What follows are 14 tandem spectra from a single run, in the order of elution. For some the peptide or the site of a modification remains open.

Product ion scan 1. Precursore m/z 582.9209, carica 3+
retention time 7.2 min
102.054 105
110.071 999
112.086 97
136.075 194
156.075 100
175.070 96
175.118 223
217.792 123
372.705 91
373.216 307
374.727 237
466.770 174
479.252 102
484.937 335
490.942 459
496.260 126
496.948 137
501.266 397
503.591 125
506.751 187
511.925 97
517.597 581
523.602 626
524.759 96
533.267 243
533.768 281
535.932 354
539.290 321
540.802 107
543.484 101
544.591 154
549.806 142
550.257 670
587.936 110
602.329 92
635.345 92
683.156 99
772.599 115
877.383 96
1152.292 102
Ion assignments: none made
Assignment: no reliable match

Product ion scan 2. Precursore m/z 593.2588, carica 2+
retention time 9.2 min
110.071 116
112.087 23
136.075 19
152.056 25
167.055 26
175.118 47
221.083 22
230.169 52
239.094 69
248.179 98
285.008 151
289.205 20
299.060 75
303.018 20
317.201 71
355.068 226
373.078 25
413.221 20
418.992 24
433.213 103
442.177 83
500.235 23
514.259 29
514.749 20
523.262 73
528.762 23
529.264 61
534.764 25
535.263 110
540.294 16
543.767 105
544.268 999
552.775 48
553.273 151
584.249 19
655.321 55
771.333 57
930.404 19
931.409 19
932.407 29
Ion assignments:
- y1, 175.118
- y5, 433.213
- b1, 317.201
- y9-H3PO4, 771.333
- b4-H3PO4, 540.294
- b5-H3PO4, 655.321
- a1, 289.205
- precursor-H3PO4^2, 544.268
- precursor-H2O^2, 584.249
- R-NH3 immonium, 112.087
- cleaved tag, 230.169
Assignment: (tmt)-SPGS(ph)DGGSGR
Probability correct: 70%
Also possible: none

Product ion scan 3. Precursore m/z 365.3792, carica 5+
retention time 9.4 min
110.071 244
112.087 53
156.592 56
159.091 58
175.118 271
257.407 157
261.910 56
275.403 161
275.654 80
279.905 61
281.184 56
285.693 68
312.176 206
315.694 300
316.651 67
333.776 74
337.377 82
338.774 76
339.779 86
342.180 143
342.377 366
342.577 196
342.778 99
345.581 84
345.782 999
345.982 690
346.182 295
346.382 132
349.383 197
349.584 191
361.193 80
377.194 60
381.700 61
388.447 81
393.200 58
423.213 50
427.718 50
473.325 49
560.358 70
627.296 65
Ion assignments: none made
Assignment: not identified

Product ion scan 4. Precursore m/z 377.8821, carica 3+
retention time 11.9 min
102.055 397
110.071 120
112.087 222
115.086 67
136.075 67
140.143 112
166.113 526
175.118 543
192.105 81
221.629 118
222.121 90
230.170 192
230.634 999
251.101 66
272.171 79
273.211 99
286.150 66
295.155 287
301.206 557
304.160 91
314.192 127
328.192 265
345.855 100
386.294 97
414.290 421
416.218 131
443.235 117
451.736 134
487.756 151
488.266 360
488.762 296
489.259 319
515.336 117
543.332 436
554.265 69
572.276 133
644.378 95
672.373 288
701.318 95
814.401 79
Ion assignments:
- y1, 175.118
- y2^2, 166.113
- y3^2, 230.634
- y4^2, 295.155
- y6^2, 416.218
- b1, 301.206
- b2, 414.290
- b3, 543.332
- b4, 672.373
- y2-NH3, 314.192
- y3-NH3, 443.235
- y3-H2O^2, 221.629
- y3-NH3^2, 222.121
- y4-NH3, 572.276
- y4-H2O^2, 286.150
- y5-NH3, 701.318
- y6-NH3, 814.401
- a1, 273.211
- a2, 386.294
- a3, 515.336
- a4, 644.378
- E immonium, 102.055
- R-NH3 immonium, 112.087
- cleaved tag, 230.170
Assignment: (tmt)-ALEEERR
Probability correct: 95%
Also possible: none
Formula: C44[13C]4H83N14[15N]O16
Monoisotopic mass: 1130.6247 Da
Residues the ladder does not order: none

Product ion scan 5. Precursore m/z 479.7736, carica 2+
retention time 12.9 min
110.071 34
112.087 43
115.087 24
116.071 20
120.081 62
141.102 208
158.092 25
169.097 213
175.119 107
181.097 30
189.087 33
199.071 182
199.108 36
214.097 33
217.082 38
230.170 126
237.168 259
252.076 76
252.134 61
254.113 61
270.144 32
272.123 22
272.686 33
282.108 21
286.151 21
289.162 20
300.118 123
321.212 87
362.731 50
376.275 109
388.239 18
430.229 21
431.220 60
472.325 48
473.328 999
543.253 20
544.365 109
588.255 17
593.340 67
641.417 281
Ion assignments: none made
Assignment: none found

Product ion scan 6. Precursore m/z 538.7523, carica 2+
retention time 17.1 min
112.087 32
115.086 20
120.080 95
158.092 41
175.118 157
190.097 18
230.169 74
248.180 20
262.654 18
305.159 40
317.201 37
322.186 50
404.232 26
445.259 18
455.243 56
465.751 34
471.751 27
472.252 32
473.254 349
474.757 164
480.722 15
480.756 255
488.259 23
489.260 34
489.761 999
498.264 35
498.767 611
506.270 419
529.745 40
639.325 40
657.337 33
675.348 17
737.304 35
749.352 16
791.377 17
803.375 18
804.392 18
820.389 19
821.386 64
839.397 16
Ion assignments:
- y1, 175.118
- y2, 322.186
- y4, 506.270
- b1, 317.201
- b2, 404.232
- y1-NH3, 158.092
- y2-NH3, 305.159
- y4-H2O, 488.259
- b3-H3PO4, 473.254
- b5-H3PO4, 657.337
- b5-H2O, 737.304
- precursor-H3PO4^2, 489.761
- precursor-H2O^2, 529.745
- R-NH3 immonium, 112.087
- F immonium, 120.080
- cleaved tag, 230.169
Assignment: (tmt)-SSS(ph)PSFR
Probability correct: 90%
Also possible: none
Formula: C40[13C]4H71N11[15N]O17P
Monoisotopic mass: 1075.4902 Da
From protein: Mitogen-activated protein kinase kinase kinase 7 (map3k7, A0A8M3AT57)
Residues: 446-452
Residues the ladder does not order: P4-S5

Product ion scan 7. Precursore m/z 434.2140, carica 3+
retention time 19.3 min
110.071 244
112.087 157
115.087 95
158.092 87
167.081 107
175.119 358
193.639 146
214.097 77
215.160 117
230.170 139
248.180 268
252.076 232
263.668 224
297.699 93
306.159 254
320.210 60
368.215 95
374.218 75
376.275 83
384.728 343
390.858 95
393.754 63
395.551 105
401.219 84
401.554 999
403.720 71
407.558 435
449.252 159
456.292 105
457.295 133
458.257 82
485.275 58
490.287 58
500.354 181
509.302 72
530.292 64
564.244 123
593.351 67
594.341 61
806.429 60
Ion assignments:
- y1, 175.119
- y2, 306.159
- y4, 564.244
- b1^2, 193.639
- y1-NH3, 158.092
- b3-H3PO4^2, 263.668
- b4-H3PO4^2, 320.210
- b5-H3PO4^2, 384.728
- b6-H3PO4^2, 449.252
- precursor-H3PO4^3, 401.554
- R-NH3 immonium, 112.087
- cleaved tag, 230.170
Assignment: (tmt)-RAS(ph)LEEMR
Probability correct: 95%
Also possible: none
Formula: C47[13C]4H91N15[15N]O19PS
Monoisotopic mass: 1299.6209 Da
From protein: Zinc finger protein 518A (si:ch211-214e3.5, A0A8M9Q937)
Residues: 1217-1224
Residues the ladder does not order: A2-L4

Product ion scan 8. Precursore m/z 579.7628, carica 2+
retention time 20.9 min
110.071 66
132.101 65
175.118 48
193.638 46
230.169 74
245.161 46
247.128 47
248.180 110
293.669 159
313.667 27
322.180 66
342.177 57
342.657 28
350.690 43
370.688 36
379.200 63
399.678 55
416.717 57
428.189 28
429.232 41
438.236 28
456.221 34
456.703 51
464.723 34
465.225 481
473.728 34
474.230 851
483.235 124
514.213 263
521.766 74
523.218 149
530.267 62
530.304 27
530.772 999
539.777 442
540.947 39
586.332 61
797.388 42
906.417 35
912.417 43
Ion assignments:
- y1, 132.101
- y2, 247.128
- b5^2, 399.678
- b6^2, 428.189
- b7^2, 456.703
- b8^2, 514.213
- b3-H3PO4, 586.332
- b4-H3PO4^2, 322.180
- b5-H3PO4^2, 350.690
- b6-H3PO4^2, 379.200
- b8-H3PO4^2, 465.225
- precursor-H3PO4^2, 530.772
- cleaved tag, 230.169
Assignment: (tmt)-RMS(ph)GGGGDL
Probability correct: 98%
Also possible: none
Formula: C40[13C]4H77N13[15N]O18PS
Monoisotopic mass: 1157.5103 Da
From protein: Zinc finger CCCH-type-containing 7Bb (zc3h7bb, E7F4T4)
Residues: 896-904
Residues the ladder does not order: R1-G5

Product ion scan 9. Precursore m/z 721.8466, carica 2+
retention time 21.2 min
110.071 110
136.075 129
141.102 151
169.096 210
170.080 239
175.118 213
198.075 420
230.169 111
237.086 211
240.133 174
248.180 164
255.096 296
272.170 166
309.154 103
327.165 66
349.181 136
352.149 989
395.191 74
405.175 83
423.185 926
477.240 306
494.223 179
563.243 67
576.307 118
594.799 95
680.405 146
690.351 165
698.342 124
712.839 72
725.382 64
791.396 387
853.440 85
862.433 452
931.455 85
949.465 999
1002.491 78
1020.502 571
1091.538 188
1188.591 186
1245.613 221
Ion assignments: none made
Assignment: no confident match

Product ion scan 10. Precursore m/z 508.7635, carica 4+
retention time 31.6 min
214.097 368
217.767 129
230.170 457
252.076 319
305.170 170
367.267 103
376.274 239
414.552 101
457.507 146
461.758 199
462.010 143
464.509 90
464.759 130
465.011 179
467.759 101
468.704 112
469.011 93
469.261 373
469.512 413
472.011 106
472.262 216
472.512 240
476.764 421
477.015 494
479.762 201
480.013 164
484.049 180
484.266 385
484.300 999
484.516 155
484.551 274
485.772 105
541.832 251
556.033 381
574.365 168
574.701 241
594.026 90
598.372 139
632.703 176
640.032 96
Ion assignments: none made
Assignment: unknown

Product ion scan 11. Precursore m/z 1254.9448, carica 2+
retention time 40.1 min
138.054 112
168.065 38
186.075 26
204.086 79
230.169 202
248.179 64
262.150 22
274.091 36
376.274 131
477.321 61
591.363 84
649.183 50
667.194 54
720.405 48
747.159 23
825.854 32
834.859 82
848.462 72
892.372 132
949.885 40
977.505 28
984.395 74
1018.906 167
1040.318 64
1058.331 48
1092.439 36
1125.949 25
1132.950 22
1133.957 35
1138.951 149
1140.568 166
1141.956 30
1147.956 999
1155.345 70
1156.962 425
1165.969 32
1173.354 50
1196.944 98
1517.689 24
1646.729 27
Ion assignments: none made
Assignment: none found

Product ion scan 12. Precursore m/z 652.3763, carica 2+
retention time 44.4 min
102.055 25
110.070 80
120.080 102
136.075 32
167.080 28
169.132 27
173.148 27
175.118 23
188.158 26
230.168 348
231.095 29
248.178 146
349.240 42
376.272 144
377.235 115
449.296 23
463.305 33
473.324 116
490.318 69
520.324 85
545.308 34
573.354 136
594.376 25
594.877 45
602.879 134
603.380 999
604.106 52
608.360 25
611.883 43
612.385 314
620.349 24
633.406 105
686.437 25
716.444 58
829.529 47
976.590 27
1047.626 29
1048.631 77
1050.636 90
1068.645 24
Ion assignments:
- y1, 376.272
- y2, 463.305
- y3, 520.324
- y4, 633.406
- b1, 377.235
- b2, 490.318
- y5-H3PO4, 716.444
- y6-H3PO4, 829.529
- b3-H3PO4, 573.354
- b4-H3PO4, 686.437
- a1, 349.240
- precursor-H3PO4^2, 603.380
- F immonium, 120.080
- cleaved tag, 230.168
Assignment: (tmt)-FLT(ph)LGSK(tmt)
Probability correct: 95%
Also possible: none
Formula: C52[13C]8H101N10[15N]2O17P
Monoisotopic mass: 1302.7354 Da
Residues the ladder does not order: none

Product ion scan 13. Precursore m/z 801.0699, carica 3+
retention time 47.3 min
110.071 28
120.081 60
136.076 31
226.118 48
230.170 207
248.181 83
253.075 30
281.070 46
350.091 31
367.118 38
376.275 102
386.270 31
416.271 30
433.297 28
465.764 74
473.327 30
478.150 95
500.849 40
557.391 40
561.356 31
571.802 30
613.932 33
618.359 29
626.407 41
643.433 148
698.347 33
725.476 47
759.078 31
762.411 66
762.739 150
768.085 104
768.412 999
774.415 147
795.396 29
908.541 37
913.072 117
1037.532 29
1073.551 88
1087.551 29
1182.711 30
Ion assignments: none made
Assignment: unidentified

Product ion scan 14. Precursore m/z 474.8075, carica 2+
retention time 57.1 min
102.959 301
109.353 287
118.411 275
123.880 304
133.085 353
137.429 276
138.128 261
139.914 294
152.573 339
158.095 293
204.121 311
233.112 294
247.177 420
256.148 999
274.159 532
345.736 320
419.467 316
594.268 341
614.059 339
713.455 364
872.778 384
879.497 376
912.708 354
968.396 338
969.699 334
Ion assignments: none made
Assignment: unknown

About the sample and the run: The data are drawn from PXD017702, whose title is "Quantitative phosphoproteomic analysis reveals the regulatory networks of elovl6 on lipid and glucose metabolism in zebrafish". This one is from Danio rerio. Liver lysis in 8 M urea, trypsin digestion, TMT labelling and pooling, high-pH reverse-phase fractionation into 6 fractions, IMAC phosphopeptide enrichment; nanoLC (EASY-nLC 1000) Q Exactive Plus DDA, HCD. Sample conditions: material: liver; extract: IMAC phosphopeptide enrichment; tmt mix: wild type and elovl6 knockout livers. The protease here was trypsin. Tandem mass spectra were obtained on Q Exactive Plus by means of HCD fragmentation.